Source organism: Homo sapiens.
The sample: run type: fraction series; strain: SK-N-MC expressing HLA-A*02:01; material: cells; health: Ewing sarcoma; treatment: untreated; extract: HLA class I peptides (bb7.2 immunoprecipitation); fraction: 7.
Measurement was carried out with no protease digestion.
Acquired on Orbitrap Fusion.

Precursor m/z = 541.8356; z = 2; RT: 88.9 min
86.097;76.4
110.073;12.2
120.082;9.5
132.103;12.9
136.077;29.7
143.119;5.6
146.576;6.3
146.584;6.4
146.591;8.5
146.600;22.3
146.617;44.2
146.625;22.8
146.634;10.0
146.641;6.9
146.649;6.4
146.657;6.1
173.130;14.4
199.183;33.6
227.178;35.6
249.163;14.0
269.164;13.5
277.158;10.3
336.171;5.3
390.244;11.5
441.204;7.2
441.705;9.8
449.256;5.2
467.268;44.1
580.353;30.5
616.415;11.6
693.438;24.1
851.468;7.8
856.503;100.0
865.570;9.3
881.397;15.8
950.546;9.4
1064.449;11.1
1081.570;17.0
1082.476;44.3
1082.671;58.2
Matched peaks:
ion	m/z
y1	132.10
y2	269.16
y4	467.27
y5	580.35
y6	693.44
y7	856.50
b2	227.18
b3	390.24
b5	616.42
y4-H2O	449.26
a2	199.18
p	1082.67
int. LY-CO	249.16
int. LY	277.16
int. PTH	336.17
imm. L/I	86.10
imm. H	110.07
imm. Y	136.08
Rank 1: LLYILPTHI (prob. 99%)
PTMs: none
Formula: C54H87N11O12
Monoisotopic mass: 1081.6536 Da
Intensity explained: 64%
Backbone bonds with an ion: 6 of 8
From protein: Carnitine O-palmitoyltransferase 1, liver isoform (CPT1A, P50416)
Taxon: Homo sapiens